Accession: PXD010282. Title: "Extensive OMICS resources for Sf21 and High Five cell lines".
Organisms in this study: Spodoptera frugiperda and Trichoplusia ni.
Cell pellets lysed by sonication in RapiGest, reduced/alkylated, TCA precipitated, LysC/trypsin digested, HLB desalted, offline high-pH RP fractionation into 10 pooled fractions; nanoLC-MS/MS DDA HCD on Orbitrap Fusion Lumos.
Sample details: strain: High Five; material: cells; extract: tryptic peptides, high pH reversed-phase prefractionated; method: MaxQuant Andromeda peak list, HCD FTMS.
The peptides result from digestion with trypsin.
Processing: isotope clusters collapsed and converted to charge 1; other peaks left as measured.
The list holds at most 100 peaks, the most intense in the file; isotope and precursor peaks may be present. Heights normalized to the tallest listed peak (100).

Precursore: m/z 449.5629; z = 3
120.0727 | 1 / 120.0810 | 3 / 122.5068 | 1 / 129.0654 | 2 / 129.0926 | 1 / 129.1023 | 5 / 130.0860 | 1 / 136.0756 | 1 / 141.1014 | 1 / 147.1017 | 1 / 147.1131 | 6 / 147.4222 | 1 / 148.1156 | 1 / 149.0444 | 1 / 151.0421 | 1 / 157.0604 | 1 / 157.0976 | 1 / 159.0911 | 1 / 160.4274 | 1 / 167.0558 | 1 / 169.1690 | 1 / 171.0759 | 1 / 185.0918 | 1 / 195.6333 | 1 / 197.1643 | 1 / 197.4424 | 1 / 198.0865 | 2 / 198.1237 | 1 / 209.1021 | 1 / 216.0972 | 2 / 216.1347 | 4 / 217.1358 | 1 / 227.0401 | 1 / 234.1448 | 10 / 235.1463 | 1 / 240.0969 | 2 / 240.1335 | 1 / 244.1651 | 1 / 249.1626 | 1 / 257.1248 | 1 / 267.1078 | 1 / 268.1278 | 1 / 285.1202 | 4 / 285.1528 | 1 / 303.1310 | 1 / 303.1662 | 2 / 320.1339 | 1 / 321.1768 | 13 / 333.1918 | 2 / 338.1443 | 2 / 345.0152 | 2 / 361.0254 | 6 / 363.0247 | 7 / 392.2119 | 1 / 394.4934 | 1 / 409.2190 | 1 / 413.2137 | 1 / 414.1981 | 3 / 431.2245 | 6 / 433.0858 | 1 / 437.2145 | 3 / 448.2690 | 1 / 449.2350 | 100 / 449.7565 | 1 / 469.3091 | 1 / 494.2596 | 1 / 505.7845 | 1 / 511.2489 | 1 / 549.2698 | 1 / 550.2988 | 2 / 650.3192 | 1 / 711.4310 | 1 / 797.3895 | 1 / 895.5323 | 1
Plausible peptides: {"HAEVIFTTDWK": "confident"}
Formula: C63H91N15O18 | Calculated mass: 1345.6667 Da | Backbone bonds with an ion: 8 of 10
Labelled peaks: 120.0810 = imm(F); 129.1023 = y1-H2O; 130.0860 = y1-NH3; 147.1131 = y1; 148.1156 = y1+i; 159.0911 = imm(W); 209.1021 = b2; 216.0972 = y3-NH3²⁺; 320.1339 = b3-H2O; 333.1918 = y2; 338.1443 = b3; 409.2190 = a4; 437.2145 = b4; 549.2698 = y4; 550.2988 = b5; 650.3192 = y5; 797.3895 = y6